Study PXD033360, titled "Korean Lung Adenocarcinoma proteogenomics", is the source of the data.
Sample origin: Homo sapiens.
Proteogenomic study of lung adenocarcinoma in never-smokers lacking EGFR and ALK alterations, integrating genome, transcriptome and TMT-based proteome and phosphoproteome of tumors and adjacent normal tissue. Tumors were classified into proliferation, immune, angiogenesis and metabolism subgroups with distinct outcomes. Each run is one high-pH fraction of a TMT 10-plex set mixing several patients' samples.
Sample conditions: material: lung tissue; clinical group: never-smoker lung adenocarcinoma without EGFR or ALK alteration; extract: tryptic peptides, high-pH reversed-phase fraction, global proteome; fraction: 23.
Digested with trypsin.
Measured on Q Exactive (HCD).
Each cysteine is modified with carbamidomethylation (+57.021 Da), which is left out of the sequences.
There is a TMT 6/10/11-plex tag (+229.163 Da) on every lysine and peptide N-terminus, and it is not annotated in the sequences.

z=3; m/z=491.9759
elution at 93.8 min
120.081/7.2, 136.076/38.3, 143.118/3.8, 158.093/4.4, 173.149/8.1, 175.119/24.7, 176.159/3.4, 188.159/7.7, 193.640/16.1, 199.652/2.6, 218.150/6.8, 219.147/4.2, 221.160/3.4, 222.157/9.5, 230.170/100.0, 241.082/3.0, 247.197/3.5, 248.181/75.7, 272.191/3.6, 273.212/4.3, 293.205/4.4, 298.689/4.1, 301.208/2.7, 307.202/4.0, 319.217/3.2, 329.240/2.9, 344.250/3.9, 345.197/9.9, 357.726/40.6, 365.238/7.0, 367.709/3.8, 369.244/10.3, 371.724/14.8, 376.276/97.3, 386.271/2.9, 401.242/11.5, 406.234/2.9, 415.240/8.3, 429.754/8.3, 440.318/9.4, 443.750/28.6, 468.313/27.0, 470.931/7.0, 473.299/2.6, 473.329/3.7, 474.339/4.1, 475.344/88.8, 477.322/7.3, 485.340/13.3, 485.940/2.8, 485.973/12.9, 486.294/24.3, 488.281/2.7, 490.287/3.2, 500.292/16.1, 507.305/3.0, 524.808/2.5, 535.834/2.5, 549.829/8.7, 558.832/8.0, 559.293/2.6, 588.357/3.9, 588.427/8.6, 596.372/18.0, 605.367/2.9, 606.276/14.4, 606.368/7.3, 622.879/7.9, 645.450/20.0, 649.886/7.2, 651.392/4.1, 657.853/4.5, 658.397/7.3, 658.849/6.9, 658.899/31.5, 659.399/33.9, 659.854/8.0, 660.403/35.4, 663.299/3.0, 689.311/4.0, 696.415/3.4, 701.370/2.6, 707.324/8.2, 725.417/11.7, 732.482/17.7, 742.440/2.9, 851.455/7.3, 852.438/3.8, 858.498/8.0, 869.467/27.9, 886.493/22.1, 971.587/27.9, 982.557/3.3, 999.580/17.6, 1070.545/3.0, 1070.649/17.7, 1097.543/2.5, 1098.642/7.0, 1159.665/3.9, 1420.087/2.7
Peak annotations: y1 +K (376.276), y2 +V (475.344), y3 +I (588.427), y4 +G (645.450), y5 +S (732.482), b1 +R (386.271), b1(2+) (193.640), b2 +V (485.340), b3(2+) +Q (307.202), b4 +E (742.440), b4(2+) (371.724), b5(2+) +S (415.240), b6 +G (886.493), b6(2+) (443.750), b7 +I (999.580), b7(2+) (500.292), b8 +V (1098.642), b8(2+) (549.829), y8-H2O (1070.649), b2-NH3 (468.313), b3-NH3 (596.372), b3-NH3(2+) (298.689), b4-NH3 (725.417), b5-H2O(2+) (406.234), b6-NH3 (869.467), b7-NH3 (982.557), a6 (858.498), a7 (971.587), prec-H2O(3+) (485.973), tag ion (230.170)
Assignment: RVQESGIVK
How sure: confident, 99%
Theoretical neutral mass: 1472.9081 Da; Error: -1.5 ppm; Intensity explained: 51%; Cleavages seen: 8 of 8; From protein: DENN domain-containing protein 3 (DENND3, A2RUS2); Position in protein: 656-664; Observed mass: 1472.906 Da